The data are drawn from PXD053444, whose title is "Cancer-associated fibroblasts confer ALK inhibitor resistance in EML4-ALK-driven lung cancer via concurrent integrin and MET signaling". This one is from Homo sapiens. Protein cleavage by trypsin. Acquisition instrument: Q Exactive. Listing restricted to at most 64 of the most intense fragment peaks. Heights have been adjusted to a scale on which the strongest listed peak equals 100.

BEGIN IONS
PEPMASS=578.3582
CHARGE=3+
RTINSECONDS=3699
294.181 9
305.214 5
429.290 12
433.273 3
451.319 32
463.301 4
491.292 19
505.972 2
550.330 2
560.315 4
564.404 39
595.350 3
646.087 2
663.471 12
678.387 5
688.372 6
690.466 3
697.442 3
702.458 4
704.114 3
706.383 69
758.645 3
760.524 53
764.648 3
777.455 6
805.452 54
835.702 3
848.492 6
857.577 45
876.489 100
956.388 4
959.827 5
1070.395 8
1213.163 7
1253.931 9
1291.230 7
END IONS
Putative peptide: [+304.2071]-WSQVAPPVLK[+304.2071]
Est. probability: 0.99
Modified residues: a TMTpro tag on the N-terminus and a TMTpro tag on K10
Chemical formula: C70[13C]14H135N15[15N]4O19
Calculated mass: 1732.0533 Da
Mass error: -0.3 ppm
Matched intensity: 87%
Bond coverage: 8 of 9
Annotation: 451.319: y1; 564.404: y2; 663.471: y3; 760.524: y4; 857.577: y5; 429.290: y5(2+); 491.292: b1; 706.383: b3; 805.452: b4; 876.489: b5; 560.315: b2-18; 688.372: b3-18; 463.301: a1; 550.330: a2; 678.387: a3; 777.455: a4; 848.492: a5; 294.181: internal PPV; 305.214: whole tag